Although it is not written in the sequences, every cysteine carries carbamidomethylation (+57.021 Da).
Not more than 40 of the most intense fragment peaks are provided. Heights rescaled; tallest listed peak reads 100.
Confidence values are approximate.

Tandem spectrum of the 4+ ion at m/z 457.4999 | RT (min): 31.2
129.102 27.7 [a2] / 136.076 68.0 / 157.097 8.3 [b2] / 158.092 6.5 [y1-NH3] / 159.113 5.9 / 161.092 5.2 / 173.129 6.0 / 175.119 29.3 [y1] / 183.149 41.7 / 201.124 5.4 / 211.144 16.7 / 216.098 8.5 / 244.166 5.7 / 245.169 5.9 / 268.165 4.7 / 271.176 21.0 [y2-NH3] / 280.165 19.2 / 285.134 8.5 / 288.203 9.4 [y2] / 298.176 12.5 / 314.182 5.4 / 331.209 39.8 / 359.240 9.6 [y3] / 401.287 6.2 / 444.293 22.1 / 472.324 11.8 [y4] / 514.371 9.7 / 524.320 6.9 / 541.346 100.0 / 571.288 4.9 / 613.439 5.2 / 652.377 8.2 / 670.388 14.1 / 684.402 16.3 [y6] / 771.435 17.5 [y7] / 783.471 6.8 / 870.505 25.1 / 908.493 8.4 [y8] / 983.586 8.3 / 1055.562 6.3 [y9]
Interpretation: GVTSVSQIFHSPDLAIR 99%
Mods: none
Molecular formula: C81H131N23O25
Share of listed intensity explained: 27%
Bond coverage: 9 of 16
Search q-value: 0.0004
From protein: Plasma protease C1 inhibitor (SERPING1, P05155)
Protein positions: 217-233
Precursor neutral mass: 1825.970 Da
Order not shown by the fragments: G1-V2, T3-I8, P12-D13
Probably co-isolated: GAYPLSIEPIGVR (3+, m/z 457.93): 331.209 (y3), 444.293 (y4), 541.346 (y5), 670.388 (y6), 783.471 (y7), 870.505 (y8), 983.586 (y9)

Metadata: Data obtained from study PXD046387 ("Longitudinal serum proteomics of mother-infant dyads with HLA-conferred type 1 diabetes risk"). The sample comes from Homo sapiens. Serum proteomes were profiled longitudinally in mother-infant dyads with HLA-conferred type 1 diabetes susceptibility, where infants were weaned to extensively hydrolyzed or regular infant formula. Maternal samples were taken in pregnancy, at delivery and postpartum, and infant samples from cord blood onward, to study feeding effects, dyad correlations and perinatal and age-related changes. Sample conditions: material: serum; clinical group: HLA-conferred type 1 diabetes risk. The digesting enzyme was trypsin. Fragmentation was carried out by HCD, with Q Exactive HF as the instrument.